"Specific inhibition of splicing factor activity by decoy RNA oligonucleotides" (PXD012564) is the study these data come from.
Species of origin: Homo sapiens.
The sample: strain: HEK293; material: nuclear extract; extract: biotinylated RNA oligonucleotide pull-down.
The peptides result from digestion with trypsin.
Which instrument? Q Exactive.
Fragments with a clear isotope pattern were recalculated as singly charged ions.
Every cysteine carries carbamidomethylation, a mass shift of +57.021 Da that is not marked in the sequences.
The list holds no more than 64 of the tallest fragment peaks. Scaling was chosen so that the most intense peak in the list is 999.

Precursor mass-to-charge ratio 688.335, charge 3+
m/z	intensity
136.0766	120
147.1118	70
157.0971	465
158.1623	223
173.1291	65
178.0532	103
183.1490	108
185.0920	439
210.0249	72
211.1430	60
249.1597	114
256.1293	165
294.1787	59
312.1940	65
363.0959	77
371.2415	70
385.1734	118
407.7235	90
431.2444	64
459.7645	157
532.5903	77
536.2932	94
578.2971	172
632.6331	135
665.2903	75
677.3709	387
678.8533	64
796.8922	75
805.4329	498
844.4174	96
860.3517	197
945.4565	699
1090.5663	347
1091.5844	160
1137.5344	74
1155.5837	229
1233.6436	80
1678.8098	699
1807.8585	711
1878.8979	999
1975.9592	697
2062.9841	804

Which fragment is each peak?
147.11 = y1, 677.37 = y5, 805.43 = y6, 459.76 = y7++, 1090.57 = y9, 1678.81 = y14, 1807.86 = y15, 1878.90 = y16, 1975.96 = y17, 185.09 = b2, 256.13 = b3, 385.17 = b4, 860.35 = b8, 157.10 = a2, 2062.98 = precursor, 363.10 = int SCD

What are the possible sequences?
SPAESCDLLGDIQTCIRK - 99%